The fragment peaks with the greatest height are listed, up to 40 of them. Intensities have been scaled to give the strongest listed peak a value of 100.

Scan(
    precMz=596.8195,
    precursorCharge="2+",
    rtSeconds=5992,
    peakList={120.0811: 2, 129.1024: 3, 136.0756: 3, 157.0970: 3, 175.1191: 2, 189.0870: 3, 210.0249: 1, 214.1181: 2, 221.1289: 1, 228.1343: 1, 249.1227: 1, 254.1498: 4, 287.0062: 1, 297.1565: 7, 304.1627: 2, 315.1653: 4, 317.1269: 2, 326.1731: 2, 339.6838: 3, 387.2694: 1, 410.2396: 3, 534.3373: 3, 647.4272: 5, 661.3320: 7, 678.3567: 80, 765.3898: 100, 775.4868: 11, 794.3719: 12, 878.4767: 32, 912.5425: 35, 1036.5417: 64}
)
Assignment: [Carbamyl]-LGTLSPAFSTR [85%]
Modifications: carbamylation on the N-terminus
Chemical formula: C52H85N15O17
Precursor error: -0.3 ppm
Measured neutral mass: 1191.624 Da
Order taken from the database: P6-T10
Annotation: 765.3898 = y7 | 678.3567 = y6 | 1036.5417 = y10 | 878.4767 = y8 | 297.1565 = b3-H2O | 661.3320 = y6-NH3 | 315.1653 = b3 | 189.0870 = int(ST) | 410.2396 = b4-H2O | 339.6838 = y6(2+) | 157.0970 = b1 | 129.1024 = a1 | 175.1191 = y1 | 214.1181 = b2 | 120.0811 = immonium F

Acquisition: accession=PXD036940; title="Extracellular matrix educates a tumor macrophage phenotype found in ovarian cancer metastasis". Sampled organism(s): Homo sapiens. The sample: clinical group: ovarian cancer metastasis; extract: ECM enrichment, urea solubilization, trypsin digest. Proteins were proteolysed with trypsin. The data come from Q Exactive.